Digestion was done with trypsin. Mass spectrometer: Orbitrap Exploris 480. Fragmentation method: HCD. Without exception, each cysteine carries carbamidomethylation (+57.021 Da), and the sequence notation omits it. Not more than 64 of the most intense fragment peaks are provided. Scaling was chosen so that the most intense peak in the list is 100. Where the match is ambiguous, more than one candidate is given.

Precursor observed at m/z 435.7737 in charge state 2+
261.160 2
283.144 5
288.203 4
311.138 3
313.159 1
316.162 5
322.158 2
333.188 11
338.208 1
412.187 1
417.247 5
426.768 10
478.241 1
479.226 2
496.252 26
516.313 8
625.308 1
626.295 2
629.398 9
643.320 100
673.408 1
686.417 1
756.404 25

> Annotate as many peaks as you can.
288.203 y2, 417.247 y3, 516.313 y4, 629.398 y5, 338.208 b3-NH3, 426.768 precursor-H2O 2+

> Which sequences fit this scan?
QLIVELR
Estimated confidence: highly likely
Not ruled out: LAGLEVLR [less likely]
Probably co-isolated: ILFYTGR/2 at m/z 435.25, with 333.188 y3, 496.252 y4, 643.320 y5, 756.404 y6